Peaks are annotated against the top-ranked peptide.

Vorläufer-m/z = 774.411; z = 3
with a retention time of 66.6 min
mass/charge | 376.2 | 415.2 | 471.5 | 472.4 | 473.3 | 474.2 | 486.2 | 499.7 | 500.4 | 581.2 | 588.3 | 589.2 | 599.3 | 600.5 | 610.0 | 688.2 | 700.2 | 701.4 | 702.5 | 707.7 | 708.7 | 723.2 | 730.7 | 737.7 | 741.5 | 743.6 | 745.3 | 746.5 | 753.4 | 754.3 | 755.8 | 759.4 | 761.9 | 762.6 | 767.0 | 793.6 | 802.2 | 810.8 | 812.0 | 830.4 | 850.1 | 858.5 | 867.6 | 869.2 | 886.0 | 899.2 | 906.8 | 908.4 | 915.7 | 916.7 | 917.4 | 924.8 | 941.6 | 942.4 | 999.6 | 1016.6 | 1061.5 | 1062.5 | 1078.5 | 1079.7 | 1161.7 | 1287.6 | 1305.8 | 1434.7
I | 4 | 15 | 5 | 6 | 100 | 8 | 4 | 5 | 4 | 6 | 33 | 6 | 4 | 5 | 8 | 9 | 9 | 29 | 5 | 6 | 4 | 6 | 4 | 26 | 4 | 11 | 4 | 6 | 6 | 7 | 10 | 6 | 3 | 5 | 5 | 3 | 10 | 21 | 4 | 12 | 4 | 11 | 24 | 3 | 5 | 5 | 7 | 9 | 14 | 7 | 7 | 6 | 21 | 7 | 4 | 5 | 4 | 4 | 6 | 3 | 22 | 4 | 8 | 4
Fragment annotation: 473.3 [y2] | 588.3 [y3] | 701.4 [y4] | 737.7 [b13-H2O(2+)] | 867.6 [b15(2+)] | 1161.7 [b10] | 941.6 [b8] | 810.8 [b14(2+)] | 415.2 [b2] | 830.4 [y5] | 858.5 [b15-H2O(2+)] | 700.2 [b5] | 1305.8 [b12] | 474.2 [y2+i] | 610.0 [b11(2+)] | 942.4 [b8+i] | 589.2 [y3+i] | 753.4 [b6-H2O] | 746.5 [b13(2+)] | 702.5 [y4+i] | 1016.6 [y6] | 599.3 [b4] | 999.6 [y6-NH3] | 1287.6 [b12-H2O] | 376.2 [y1]
Assignment: [TMT6plex]-NAPSTAGLGYGSWEIDPK[TMT6plex] (99%)
PTMs: a TMT 6/10/11-plex tag on the N-terminus and a TMT 6/10/11-plex tag on K18 | Formula: C99[13C]8H163N23[15N]2O32 | Backbone bonds with an ion: 12 of 17 | Order not fixed by the main ion series: N1-A2, P3-S4, A6-L8, G9-Y10

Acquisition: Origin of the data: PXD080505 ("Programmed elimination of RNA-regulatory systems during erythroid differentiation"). Organisms in this study: Homo sapiens and Mus musculus. Recorded for this sample: material: sorted blood reticulocytes; method: TMT multiplexed, SPS-MS3 with FAIMS; fraction: BPRP fraction 05. Digestion of the proteins employed trypsin. How were the ions fragmented? By CID. MS2 resolution: low (0.5 m/z tolerance).